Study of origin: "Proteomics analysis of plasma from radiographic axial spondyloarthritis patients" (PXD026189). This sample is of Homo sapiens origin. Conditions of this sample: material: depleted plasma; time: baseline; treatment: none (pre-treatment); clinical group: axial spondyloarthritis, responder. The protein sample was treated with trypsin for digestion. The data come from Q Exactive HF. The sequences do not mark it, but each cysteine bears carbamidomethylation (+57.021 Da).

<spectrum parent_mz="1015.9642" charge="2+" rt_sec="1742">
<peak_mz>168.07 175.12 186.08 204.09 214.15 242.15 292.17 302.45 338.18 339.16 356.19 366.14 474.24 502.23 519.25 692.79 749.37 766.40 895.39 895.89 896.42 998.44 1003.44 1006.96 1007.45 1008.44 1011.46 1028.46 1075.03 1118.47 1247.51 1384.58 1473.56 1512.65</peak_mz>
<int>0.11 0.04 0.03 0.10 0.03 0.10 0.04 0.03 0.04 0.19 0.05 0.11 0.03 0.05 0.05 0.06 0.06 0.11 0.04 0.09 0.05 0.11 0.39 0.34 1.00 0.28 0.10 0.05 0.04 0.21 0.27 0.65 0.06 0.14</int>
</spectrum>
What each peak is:
175.12	y1
214.15	a2
242.15	b2
292.17	internal YK
338.18	b3-H2O
339.16	b3-NH3
356.19	b3
502.23	y9 2+
519.25	b4
692.79	y12 2+
766.40	b6-H2O
895.39	y15 2+
896.42	b7-NH3
1003.44	y9
1006.96	p-H2O 2+
1007.45	p-NH3 2+
1011.46	b8-NH3
1118.47	y10
1247.51	y11
1384.58	y12
1512.65	y13
Leading candidate: QLNYKHQ(+0.98)DGSYSTFGER
Conf.: 99%
Other possibilities: n/a
Chemical formula: C88H127N25O31
Theoretical neutral mass: 2029.9130 Da
Explained intensity: 78%
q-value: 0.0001
Source protein: Pregnancy zone protein (PZP, P20742)
Residues: 1021-1037
Observed mass: 2029.914 Da